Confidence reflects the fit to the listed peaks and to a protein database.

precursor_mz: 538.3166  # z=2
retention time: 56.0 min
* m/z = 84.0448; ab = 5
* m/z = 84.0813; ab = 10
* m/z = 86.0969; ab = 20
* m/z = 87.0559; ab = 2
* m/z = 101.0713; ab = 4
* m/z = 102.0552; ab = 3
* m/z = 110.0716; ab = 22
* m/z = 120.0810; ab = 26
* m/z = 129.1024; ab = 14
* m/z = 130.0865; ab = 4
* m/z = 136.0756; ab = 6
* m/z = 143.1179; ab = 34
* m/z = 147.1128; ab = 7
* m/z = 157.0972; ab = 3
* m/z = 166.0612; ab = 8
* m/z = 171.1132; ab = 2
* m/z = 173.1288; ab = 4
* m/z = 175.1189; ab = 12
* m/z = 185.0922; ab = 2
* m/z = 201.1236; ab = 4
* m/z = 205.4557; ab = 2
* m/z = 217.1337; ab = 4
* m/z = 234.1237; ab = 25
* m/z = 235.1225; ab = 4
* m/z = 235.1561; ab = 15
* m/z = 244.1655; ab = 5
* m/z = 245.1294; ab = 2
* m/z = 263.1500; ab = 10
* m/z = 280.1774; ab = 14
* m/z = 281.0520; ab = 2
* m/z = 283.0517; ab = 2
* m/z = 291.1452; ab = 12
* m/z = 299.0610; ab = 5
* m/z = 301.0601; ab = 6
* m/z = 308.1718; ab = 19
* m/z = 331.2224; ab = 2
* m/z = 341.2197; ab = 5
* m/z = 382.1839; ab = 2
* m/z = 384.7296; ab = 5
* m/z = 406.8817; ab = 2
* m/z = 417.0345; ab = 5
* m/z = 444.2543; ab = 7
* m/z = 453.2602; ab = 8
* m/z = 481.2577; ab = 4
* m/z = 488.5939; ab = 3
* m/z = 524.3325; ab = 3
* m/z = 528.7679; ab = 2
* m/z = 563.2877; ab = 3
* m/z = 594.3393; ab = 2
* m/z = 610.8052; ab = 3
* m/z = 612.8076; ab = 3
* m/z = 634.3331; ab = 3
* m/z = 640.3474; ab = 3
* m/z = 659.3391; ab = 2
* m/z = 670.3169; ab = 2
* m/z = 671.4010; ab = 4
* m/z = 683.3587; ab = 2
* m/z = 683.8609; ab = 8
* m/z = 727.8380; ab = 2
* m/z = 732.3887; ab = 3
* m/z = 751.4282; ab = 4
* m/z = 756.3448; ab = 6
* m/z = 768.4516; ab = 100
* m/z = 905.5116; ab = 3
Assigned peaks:
y1 +R	175.1189
y4 +HVI	524.3325
y5 +F	671.4010
y6 +P	768.4516
y6²⁺	384.7296
y7 +H	905.5116
y7²⁺	453.2602
b1 +[Carbamidomethyl]-L	171.1132
b2 +H	308.1718
y6-NH3	751.4282
a1	143.1179
a2	280.1774
int. PF-CO	217.1337
int. PF	245.1294
int. PFHV	481.2577
int. PFHVI	594.3393
imm L/I	86.0969
imm H	110.0716
imm F	120.0810
Top candidate: [Carbamidomethyl]-LHPFHVIR
Estimated probability: 0.80
Lower-ranked matches: anything else, 0.20
Measured neutral mass: 1074.619 Da

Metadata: This one is from Homo sapiens. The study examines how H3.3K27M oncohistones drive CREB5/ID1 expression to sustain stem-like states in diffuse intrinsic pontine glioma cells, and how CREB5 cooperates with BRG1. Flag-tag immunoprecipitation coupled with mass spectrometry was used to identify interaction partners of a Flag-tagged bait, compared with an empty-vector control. Sample conditions: material: anti-Flag immunoprecipitate from whole-cell lysate; extract: Flag affinity pull-down, SDS-PAGE gel bands. Cleaved with trypsin. Spectra were acquired by HCD fragmentation; the instrument was Q Exactive HF.